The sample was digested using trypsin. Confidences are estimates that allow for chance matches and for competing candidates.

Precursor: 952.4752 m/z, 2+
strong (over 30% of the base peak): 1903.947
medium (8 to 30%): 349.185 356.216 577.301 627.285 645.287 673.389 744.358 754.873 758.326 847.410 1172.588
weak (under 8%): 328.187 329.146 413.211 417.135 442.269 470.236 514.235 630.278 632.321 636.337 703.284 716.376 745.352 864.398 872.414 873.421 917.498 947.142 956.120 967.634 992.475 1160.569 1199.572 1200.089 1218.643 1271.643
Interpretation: PISESMVQDIVQEVMAK
Posterior probability: 90%
Alternatives: none in contention
Theoretical neutral mass: 1902.9431 Da
Precursor mass error: -3.8 ppm
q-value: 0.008
Observed mass: 1902.936 Da
Assigned peaks:
- 328.187: int DIV
- 349.185: y3
- 577.301: y5
- 627.285: b6-H2O
- 645.287: b6
- 744.358: b7
- 847.410: y15++
- 872.414: b8
- 917.498: y8
- 1903.947: precursor